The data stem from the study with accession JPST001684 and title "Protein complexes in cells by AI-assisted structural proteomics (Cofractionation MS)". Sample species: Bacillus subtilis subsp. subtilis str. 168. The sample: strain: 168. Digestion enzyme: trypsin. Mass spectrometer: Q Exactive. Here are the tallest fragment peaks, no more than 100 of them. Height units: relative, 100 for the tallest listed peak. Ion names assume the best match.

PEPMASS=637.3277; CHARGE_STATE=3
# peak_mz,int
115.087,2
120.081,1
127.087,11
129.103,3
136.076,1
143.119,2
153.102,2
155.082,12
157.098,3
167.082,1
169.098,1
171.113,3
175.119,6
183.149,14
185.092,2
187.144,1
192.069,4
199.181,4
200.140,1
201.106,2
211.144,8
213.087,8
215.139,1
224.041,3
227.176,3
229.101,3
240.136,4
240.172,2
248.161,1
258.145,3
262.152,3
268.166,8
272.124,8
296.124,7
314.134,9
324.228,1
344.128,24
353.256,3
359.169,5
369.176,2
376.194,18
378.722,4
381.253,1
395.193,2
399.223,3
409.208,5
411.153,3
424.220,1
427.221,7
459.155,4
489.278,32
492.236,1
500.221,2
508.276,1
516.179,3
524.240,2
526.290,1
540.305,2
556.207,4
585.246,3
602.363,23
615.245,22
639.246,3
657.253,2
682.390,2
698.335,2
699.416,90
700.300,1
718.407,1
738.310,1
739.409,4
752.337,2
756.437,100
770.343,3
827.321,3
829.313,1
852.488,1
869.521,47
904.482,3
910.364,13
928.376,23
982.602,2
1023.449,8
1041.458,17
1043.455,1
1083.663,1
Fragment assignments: {"175.119": "y1", "262.152": "y2", "376.194": "y3", "489.278": "y4", "602.363": "y5", "699.416": "y6", "756.437": "y7", "378.722": "y7 2+", "869.521": "y8", "982.602": "y9", "1083.663": "y10", "157.098": "b2", "272.124": "b3", "369.176": "b4", "500.221": "b5", "615.245": "b6", "827.321": "b8", "928.376": "b9", "1041.458": "b10", "359.169": "y3-NH3", "682.390": "y6-NH3", "739.409": "y7-NH3", "852.488": "y8-NH3", "910.364": "b9-H2O", "1023.449": "b10-H2O", "129.103": "a2", "127.087": "int(GP-CO)", "143.119": "int(IG-CO)", "155.082": "int(GP)", "171.113": "int(IG)", "183.149": "int(PL-CO)", "185.092": "int(DP-CO)", "187.144": "int(TI-CO)", "199.181": "int(II-CO)", "201.106": "int(PM-CO)", "211.144": "int(PL)", "213.087": "int(DP)", "215.139": "int(TI)", "227.176": "int(II)", "229.101": "int(PM)", "268.166": "int(IGP)", "296.124": "int(PDT-H2O)", "314.134": "int(PDT)", "324.228": "int(PLI)", "344.128": "int(DPM)", "381.253": "int(IIGP)", "427.221": "int(PDTI)", "459.155": "int(DPMD)", "540.305": "int(PDTII)", "556.207": "int(PMDPD)", "657.253": "int(PMDPDT)"}
Match: VGDPMDPDTIIGPLINSR
Probability correct: 99%
Elemental formula: C82H136N22O28S | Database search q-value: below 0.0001 | Taxon: Bacillus subtilis | Neutral mass: 1908.961 Da | Stretches of unproven order: V1-G2, P7-D8